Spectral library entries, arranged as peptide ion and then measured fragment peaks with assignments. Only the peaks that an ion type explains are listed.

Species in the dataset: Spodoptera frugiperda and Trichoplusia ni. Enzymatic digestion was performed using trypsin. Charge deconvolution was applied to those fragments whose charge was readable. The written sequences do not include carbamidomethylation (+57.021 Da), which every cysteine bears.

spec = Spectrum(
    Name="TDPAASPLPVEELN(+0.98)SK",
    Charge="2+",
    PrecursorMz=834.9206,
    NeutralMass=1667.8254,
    peak_list=[(129.102, 5, "y1-H2O"), (189.088, 6, "a2"), (234.146, 32, "y2"), (240.134, 48, "int(PAA)"), (284.124, 5, "int(DPA)"), (298.177, 28, "int(SPL)"), (314.136, 6, "b3"), (326.169, 6, "int(PVE)"), (327.166, 33, "int(PAAS)"), (349.173, 18, "y3"), (385.170, 6, "b4"), (462.261, 6, "y4"), (537.307, 29, "int(PAASPL)"), (543.244, 10, "b6"), (591.297, 7, "y5"), (683.326, 9, "int(PVEELN(+0.98))"), (720.340, 9, "y6"), (726.892, 9, "y14^2"), (916.463, 95, "y8"), (1029.547, 6, "y9"), (1126.599, 100, "y10"), (1213.634, 65, "y11"), (1284.671, 29, "y12"), (1355.699, 7, "y13")]
)
Conf.: 0.99

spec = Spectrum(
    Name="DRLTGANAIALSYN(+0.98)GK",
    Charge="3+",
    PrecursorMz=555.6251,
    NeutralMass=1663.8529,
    peak_list=[(129.102, 2, "y1-H2O"), (136.075, 1, "imm(Y)"), (147.113, 2, "y1"), (157.134, 5, "int(AI-CO)"), (173.128, 1, "int(LS-CO)"), (183.113, 1, "int(LS-H2O)"), (185.128, 4, "int(AI)"), (186.087, 1, "int(AN)"), (201.124, 7, "int(LS)"), (204.135, 10, "y2"), (301.151, 2, "y3-H2O"), (307.667, 2, "b6^2"), (319.161, 22, "y3"), (355.683, 1, "b7-H2O^2"), (391.202, 2, "b8-H2O^2"), (391.696, 3, "b8-NH3^2"), (456.749, 1, "b9^2"), (464.212, 1, "y4-H2O"), (482.225, 11, "y4"), (486.268, 1, "b4"), (543.288, 4, "b5"), (551.249, 5, "y5-H2O"), (569.257, 25, "y5"), (586.327, 2, "a6"), (614.325, 13, "b6"), (664.335, 2, "y6-H2O"), (682.339, 24, "y6"), (700.369, 1, "a7"), (728.369, 52, "b7"), (735.372, 7, "y7-H2O"), (753.378, 59, "y7"), (771.412, 22, "a8"), (782.383, 2, "b8-NH3"), (799.407, 100, "b8"), (848.454, 1, "y8-H2O"), (866.463, 10, "y8"), (884.500, 3, "a9"), (912.492, 8, "b9"), (955.527, 1, "a10"), (983.527, 10, "b10")]
)
Conf.: 0.98